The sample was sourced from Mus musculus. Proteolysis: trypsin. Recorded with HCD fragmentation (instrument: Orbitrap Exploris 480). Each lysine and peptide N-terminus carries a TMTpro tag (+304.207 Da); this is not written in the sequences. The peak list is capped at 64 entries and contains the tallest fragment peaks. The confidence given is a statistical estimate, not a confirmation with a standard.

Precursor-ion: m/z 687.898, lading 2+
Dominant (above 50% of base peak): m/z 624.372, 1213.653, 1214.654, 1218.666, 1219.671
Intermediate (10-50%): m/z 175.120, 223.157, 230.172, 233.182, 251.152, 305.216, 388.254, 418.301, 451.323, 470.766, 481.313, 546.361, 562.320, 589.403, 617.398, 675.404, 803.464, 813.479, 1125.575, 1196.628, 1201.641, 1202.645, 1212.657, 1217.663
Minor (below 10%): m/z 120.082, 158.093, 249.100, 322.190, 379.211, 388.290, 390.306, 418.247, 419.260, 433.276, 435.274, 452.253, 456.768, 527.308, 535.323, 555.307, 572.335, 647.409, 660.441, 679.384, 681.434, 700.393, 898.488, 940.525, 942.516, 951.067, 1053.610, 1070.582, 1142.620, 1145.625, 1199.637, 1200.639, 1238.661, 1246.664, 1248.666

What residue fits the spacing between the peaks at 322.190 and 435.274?
For a gap of 113.084, the match is leucine or isoleucine (L/I), with residue mass 113.084.

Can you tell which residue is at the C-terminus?
Arginine (R).

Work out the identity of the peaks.
120.082	Imm-F
158.093	y1-NH3
175.120	y1
305.216	whole tag
322.190	y2
379.211	int. IQH
418.247	y3-NH3
433.276	b1
435.274	y3
470.766	b5++
527.308	b6++
555.307	y4-NH3
562.320	b2
572.335	y4
647.409	a3
675.404	b3
679.384	precursor-NH3++
700.393	y5
803.464	b4
813.479	y6
940.525	b5
942.516	y7
1053.610	b6

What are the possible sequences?
QEIQHLFR - 99%

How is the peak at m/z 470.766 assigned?
The identity of the m/z 470.766 peak is b5++: the first 5 residues (QEIQH), charge 2+.

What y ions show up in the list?
y1, y2, y3, y4, y5, y6 and y7.

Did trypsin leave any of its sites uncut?
No missed cleavages.

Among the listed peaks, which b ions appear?
b1, b2, b3, b4, b5 and b6.